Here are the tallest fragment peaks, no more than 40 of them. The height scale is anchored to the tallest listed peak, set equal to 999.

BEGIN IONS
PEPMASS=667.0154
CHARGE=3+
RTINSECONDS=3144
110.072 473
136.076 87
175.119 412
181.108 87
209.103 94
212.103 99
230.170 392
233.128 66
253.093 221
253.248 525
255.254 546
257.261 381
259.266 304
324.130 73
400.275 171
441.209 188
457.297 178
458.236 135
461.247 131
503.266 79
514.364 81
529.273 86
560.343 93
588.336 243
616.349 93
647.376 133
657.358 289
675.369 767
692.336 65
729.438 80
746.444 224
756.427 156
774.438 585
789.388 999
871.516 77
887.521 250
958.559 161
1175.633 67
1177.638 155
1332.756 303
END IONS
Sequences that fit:
1. (+229.16)-GLGMSVIAHDPYAPADR, probability 0.99
PTMs: a TMT 6/10/11-plex tag on the N-terminus | Chemical formula: C85[13C]4H140N23[15N]O26S | Error: +2.4 ppm | Bond coverage: 12 of 16 | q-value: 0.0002 | Species: Pisum sativum
Peaks accounted for:
y1 +R	175.119
y4 +PAD	458.236
y5 +A	529.273
y6 +Y	692.336
y7 +P	789.388
b2 +(+229.16)-GL	400.275
b3 +G	457.297
b4 +M	588.336
b5 +S	675.369
b6 +V	774.438
b7 +I	887.521
b8 +A	958.559
y4-NH3	441.209
b5-H2O	657.358
b6-H2O	756.427
a4	560.343
a5	647.376
a6	746.444
int. AH-CO	181.108
int. AH	209.103
int. HD	253.093
int. AHD	324.130
imm H	110.072
imm Y	136.076
tag ion	230.170

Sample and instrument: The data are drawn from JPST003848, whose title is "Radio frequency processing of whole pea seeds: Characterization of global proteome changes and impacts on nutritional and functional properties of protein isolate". This sample is of Lathyrus oleraceus subsp. oleraceus origin. The sample: material: seed protein isolate. The peptides result from digestion with trypsin. The peptides were measured on Q Exactive.